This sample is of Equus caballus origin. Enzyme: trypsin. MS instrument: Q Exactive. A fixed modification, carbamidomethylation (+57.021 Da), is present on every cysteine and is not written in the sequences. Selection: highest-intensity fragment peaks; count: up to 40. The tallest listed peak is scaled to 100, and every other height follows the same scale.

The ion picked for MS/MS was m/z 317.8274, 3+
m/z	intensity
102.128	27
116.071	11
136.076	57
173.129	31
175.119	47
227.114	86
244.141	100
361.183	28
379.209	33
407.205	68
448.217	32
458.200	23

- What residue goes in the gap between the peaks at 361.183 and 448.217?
  The gap amounts to 87.034; the matching residue is serine (S) at residue mass 87.032.

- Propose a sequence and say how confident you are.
  SRYPSGER (very strong)

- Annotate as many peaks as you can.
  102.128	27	?
116.071	11	?
136.076	57	Y immonium
173.129	31	?
175.119	47	y1
227.114	86	b2-NH3
244.141	100	b2
361.183	28	y3
379.209	33	a3
407.205	68	b3
448.217	32	y4
458.200	23	?

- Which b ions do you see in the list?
  b2 and b3.